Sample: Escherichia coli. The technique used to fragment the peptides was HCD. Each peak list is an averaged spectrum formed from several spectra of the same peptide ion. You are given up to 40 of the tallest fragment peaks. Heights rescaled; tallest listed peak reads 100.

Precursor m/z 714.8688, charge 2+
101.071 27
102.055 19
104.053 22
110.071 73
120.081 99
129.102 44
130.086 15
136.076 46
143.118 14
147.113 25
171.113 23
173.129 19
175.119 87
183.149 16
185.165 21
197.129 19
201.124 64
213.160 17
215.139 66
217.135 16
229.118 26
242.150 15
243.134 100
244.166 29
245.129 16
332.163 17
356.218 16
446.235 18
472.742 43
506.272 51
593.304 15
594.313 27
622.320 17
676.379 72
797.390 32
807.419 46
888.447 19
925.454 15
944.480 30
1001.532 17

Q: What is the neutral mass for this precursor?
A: Using (m/z − 1.00728) × 2, the mass is 1427.723 Da.

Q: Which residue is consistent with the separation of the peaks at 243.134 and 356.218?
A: Here the gap is 113.084, a match for leucine or isoleucine (L/I) with its residue mass of 113.084.

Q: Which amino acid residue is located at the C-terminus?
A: That is arginine (R).

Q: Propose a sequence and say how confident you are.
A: LELEHMGLPFSR
Conf.: very strong, 99%
Alternatives: n/a

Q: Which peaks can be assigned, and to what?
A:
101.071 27 n/a
102.055 19 E immonium
104.053 22 M immonium
110.071 73 H immonium
120.081 99 F immonium
129.102 44 n/a
130.086 15 n/a
136.076 46 n/a
143.118 14 int(GL-CO)
147.113 25 n/a
171.113 23 int(GL)
173.129 19 n/a
175.119 87 y1
183.149 16 n/a
185.165 21 n/a
197.129 19 n/a
201.124 64 n/a
213.160 17 n/a
215.139 66 a2
217.135 16 int(PF-CO)
229.118 26 n/a
242.150 15 n/a
243.134 100 b2
244.166 29 n/a
245.129 16 int(PF)
332.163 17 int(PFS)
356.218 16 b3
446.235 18 n/a
472.742 43 y8²⁺
506.272 51 y4
593.304 15 n/a
594.313 27 n/a
622.320 17 b5
676.379 72 y6
797.390 32 n/a
807.419 46 y7
888.447 19 n/a
925.454 15 n/a
944.480 30 y8
1001.532 17 n/a